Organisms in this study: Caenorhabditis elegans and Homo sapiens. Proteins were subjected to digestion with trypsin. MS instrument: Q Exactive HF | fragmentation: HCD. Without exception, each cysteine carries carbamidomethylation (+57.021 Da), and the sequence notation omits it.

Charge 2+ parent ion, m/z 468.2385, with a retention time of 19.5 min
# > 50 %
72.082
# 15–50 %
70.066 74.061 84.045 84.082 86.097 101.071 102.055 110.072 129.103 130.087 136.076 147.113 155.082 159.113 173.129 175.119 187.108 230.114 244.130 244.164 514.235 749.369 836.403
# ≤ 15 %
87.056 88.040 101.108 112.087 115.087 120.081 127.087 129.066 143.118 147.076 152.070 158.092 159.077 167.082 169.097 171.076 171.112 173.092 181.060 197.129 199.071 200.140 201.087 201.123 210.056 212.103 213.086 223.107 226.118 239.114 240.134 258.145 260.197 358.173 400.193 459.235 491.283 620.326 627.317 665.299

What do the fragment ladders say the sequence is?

A precursor at m/z 468.2385 with charge 2+ means a neutral mass of 934.462 Da.

From a start of water plus a proton (19.018), the y ions read from the C-terminal end:
y1 147.113: +128.095 = K
y2 260.197: +113.084 = L/I
y ion 491.283: +231.086 = tentatively A + C(+57.02), order unknown
y ion 620.326: +129.043 = E
y ion 749.369: +129.043 = E
y ion 836.403: +87.034 = S
How far from the last y ion to MH+? 99.07 = V

So far the sequence reads VSEE(231.086 Da)LK, with masses in place of the unread parts. L is written for L/I.

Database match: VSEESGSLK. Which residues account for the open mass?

The gap of 231.086 is SGS, calculated 231.086.
Whole peptide: calculated 934.461 Da, measured 934.462.

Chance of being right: 99%
Fragment assignments:
Imm-V	72.082
Imm-E-H2O	84.045
Imm-K-NH3	84.082
Imm-L/I	86.097
Imm-K	101.108
Imm-E	102.055
y1-H2O	129.103
y1-NH3	130.087
y1	147.113
a2	159.113
b2-H2O	169.097
b2	187.108
int GSL-H2O	240.134
int GSL	258.145
y2	260.197
p-H2O(2+)	459.235
y5	491.283
y6	620.326
y7	749.369
y8	836.403